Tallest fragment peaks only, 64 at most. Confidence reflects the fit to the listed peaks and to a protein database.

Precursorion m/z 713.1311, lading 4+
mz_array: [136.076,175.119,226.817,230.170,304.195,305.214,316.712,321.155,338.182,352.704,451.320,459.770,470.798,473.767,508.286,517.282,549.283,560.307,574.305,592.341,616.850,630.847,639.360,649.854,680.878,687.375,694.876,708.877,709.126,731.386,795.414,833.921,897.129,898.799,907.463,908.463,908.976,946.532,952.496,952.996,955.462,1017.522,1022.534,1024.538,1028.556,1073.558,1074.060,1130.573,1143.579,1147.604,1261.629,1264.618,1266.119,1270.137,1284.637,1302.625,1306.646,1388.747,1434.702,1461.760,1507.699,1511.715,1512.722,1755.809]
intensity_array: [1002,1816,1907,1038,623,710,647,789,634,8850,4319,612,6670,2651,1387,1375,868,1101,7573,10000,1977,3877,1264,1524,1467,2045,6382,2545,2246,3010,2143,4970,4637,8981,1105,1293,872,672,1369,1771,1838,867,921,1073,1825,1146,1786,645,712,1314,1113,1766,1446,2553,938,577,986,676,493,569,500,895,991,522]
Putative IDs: {"[TMTpro]-RQDIESNLQYDAGDK[TMTpro]GIYR": "firm, 99%"}
Chemical formula: C111[13C]14H199N31[15N]4O40
Calculated monoisotopic mass: 2848.4965 Da
Error: -0.4 ppm
Matched intensity: 63%
Cleavages seen: 12 of 18
Order not fixed by the main ion series: R1-D3, I4-E5, A12-D14, G16-I17
Marked peaks:
- imm. Y, 136.08
- y1, 175.12
- tag ion, 305.21
- y2-17, 321.16
- y2, 338.18
- b3^2, 352.70
- y5^2, 470.80
- b5^2, 473.77
- y4, 508.29
- b6^2, 517.28
- b7^2, 574.31
- y8^2, 592.34
- b8^2, 630.85
- y9^2, 649.85
- b3-17, 687.38
- b9^2, 694.88
- prec-17^4, 708.88
- prec-17^4 13C, 709.13
- y10^2, 731.39
- y11^2, 795.41
- b11^2, 833.92
- y13^2, 908.98
- b5, 946.53
- y14^2, 952.50
- y14^2 13C, 953.00
- b14^2, 955.46
- y16^2, 1073.56
- y16^2 13C, 1074.06
- b7-17, 1130.57
- b7, 1147.60
- b9, 1388.75
- y10, 1461.76

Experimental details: enzyme=trypsin. The instrument used was Orbitrap Fusion Lumos.